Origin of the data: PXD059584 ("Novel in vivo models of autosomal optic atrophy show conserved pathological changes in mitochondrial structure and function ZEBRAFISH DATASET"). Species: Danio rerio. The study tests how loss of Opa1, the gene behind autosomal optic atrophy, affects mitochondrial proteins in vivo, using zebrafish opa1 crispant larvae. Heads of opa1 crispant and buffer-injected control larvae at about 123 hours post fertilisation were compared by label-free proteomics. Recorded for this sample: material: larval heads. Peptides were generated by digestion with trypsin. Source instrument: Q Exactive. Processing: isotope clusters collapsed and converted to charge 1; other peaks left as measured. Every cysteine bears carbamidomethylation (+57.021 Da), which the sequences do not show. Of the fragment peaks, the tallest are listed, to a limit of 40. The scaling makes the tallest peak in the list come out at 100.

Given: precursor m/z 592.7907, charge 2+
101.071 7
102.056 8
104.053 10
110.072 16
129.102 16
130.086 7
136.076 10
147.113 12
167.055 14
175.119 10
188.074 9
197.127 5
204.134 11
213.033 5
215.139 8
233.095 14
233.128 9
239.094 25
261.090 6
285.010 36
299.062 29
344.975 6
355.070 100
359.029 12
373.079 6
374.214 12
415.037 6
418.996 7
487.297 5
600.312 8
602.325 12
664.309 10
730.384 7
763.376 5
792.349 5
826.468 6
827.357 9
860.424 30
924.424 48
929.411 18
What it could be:
  AAIHEGWTDGK (high, 90%)
Mods: none | Molecular formula: C52H77N15O17 | Calculated monoisotopic mass: 1183.5622 Da | Intensity explained: 16% | Backbone bonds with an ion: 4 of 10 | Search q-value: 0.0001 | Taxon: Danio rerio | Measured neutral mass: 1183.567 Da | Order taken from the database: A1-I3, E5-D9
Peak labels:
147.113 → y1
204.134 → y2
792.349 → y7
929.411 → y8
129.102 → y1-H2O
130.086 → y1-NH3
102.056 → imm E
110.072 → imm H